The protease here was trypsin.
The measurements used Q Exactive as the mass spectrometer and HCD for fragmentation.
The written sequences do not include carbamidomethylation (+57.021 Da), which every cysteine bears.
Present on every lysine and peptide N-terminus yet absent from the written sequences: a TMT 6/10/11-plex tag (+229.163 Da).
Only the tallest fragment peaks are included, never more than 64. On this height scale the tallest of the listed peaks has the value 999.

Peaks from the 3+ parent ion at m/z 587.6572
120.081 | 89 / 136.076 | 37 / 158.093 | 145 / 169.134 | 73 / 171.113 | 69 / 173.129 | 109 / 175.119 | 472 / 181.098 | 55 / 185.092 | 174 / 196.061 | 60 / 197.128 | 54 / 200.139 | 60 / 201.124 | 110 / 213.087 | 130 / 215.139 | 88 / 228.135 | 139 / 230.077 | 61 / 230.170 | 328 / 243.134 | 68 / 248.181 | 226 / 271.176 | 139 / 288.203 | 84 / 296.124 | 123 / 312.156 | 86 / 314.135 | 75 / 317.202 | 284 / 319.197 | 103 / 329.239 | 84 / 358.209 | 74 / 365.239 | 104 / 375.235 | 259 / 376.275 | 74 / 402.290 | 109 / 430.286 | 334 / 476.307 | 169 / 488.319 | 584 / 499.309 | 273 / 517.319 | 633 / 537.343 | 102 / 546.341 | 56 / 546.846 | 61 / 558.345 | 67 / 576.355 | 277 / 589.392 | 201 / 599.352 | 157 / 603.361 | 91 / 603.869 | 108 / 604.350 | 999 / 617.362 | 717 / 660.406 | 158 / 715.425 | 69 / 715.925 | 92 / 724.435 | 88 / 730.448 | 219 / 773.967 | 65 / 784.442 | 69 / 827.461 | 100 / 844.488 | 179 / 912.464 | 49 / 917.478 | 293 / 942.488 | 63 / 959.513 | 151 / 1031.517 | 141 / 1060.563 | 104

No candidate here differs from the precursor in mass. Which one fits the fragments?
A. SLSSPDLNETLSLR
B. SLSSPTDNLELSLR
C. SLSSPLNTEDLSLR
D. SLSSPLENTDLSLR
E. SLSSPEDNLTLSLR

Result: B, SLSSPTDNLELSLR.

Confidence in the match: confident
Peak assignments: 158.09: y1-NH3 | 173.13: LS-CO internal | 175.12: y1 | 185.09: SP internal | 200.14: NL-CO internal | 201.12: LS internal | 215.14: LE-CO internal | 228.14: NL internal | 230.08: DN internal | 230.17: whole tag | 243.13: LE internal | 271.18: y2-NH3 | 288.20: y2 | 296.12: PTD-H2O internal | 314.14: PTD internal | 317.20: b1 | 358.21: y3-NH3 | 375.24: y3 | 402.29: a2 | 430.29: b2 | 488.32: y4 | 499.31: b3-H2O | 517.32: b3 | 576.36: a4 | 599.35: y5-H2O | 604.35: b4 | 617.36: y5 | 730.45: y6 | 784.44: b6-H2O | 827.46: y7-NH3 | 844.49: y7 | 917.48: b7 | 942.49: y8-NH3 | 959.51: y8 | 1031.52: b8 | 1060.56: y9